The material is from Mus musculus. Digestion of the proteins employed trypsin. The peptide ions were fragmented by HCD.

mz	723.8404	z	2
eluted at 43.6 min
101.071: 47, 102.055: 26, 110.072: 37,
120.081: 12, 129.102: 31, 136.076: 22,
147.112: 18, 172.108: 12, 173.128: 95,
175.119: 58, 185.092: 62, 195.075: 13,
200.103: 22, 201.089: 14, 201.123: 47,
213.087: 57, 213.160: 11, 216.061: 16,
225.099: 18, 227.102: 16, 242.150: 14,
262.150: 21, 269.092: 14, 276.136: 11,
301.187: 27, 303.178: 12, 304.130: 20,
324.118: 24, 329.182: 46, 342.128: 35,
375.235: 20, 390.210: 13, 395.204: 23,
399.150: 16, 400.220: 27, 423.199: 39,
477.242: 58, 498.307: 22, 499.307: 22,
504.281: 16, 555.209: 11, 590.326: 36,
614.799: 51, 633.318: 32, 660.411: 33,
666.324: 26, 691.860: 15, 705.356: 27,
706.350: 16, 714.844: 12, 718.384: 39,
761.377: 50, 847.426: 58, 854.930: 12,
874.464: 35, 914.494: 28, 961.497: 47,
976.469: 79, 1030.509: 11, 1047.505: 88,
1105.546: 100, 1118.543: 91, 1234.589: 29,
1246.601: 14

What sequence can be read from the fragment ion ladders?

A precursor at m/z 723.8404 with charge 2+ means a neutral mass of 1445.666 Da.

y-ion series, C-terminus onward, starting at 19.018 (water plus a proton):
y1 175.119: +156.101 = R
y3 375.235: +200.116 = tentatively L/I + S, or T + V, order unknown
y4 504.281: +129.046 = E
y5 633.318: +129.037 = E
y6 761.377: +128.059 = Q
y7 874.464: +113.087 = L/I
y8 961.497: +87.033 = S
y10 1105.546: +144.049 = tentatively G + S, order unknown
y11 1234.589: +129.043 = E
From the last y ion to the whole peptide (MH+): 212.08 = tentatively D + P, order unknown

b-ion series, N-terminus onward, starting at 1.007 (a proton):
b2 213.087: +212.080 = tentatively D + P, order unknown
b3 342.128: +129.041 = E
b4 399.150: +57.022 = G

Joining the ladders at b 399.150 and y 961.497: 87.03 = S

From these steps alone: <gap 212.080>EGSSLQEE<gap 200.116>R. Each L may be isoleucine.

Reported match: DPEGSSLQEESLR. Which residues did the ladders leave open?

212.080 = DP (calculated 212.080)
200.116 = SL (calculated 200.116)
The peptide's calculated mass is 1445.663 Da.

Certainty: very strong
Annotated peaks: 101.071 (Imm-Q); 102.055 (Imm-E); 175.119 (y1); 185.092 (a2); 195.075 (b2-H2O); 213.087 (b2); 324.118 (b3-H2O); 329.182 (internal-SLQ); 342.128 (b3); 375.235 (y3); 399.150 (b4); 504.281 (y4); 555.209 (b6-H2O); 633.318 (y5); 666.324 (y12²⁺); 761.377 (y6); 874.464 (y7); 961.497 (y8); 1030.509 (y9-H2O); 1105.546 (y10); 1234.589 (y11)